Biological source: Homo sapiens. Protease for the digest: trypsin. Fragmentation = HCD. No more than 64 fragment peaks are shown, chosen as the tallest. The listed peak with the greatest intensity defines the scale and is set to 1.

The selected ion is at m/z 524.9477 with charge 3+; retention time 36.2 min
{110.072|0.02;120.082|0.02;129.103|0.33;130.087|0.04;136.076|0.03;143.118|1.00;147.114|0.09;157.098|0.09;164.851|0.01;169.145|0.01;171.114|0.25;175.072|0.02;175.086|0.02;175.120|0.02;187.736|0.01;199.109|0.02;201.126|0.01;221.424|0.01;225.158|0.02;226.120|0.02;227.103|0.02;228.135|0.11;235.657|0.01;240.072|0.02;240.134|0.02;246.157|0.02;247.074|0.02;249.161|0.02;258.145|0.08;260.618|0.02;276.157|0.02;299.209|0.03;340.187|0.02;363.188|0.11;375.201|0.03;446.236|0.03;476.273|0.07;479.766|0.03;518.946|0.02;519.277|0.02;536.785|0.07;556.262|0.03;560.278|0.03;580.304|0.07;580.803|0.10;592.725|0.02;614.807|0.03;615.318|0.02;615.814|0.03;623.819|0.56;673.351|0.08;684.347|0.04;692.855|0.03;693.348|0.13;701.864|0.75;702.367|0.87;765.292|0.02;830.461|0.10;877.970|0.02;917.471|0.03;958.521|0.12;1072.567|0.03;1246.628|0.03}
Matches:
  GIGVSSNGAKPELSEK - 99%
PTMs: none
Molecular formula: C66H113N19O25
Intensity explained: 88%
Bonds covered: 12 of 15
Residues whose order the peaks leave open: G1-I2, G8-A9, P11-E12
Assignments: y1-H2O 129.10, y1-NH3 130.09, a2 143.12, y1 147.11, int GV 157.10, b2 171.11, int SS 175.07, int PE-CO 199.11, int LS 201.13, int PE 227.10, b3 228.14, y2-H2O 258.15, y2 276.16, int PEL 340.19, y3 363.19, y4 476.27, y9^2+ 479.77, parent-H2O^3+ 518.95, parent-NH3^3+ 519.28, y10^2+ 536.79, int PELSE 556.26, y11^2+ 580.30, y12-H2O^2+ 614.81, b7 615.32, y12^2+ 623.82, y13^2+ 673.35, y14-H2O^2+ 692.86, y14-NH3^2+ 693.35, y14^2+ 701.86, y6 702.37, y7 830.46, y9 958.52, y10 1072.57, y12 1246.63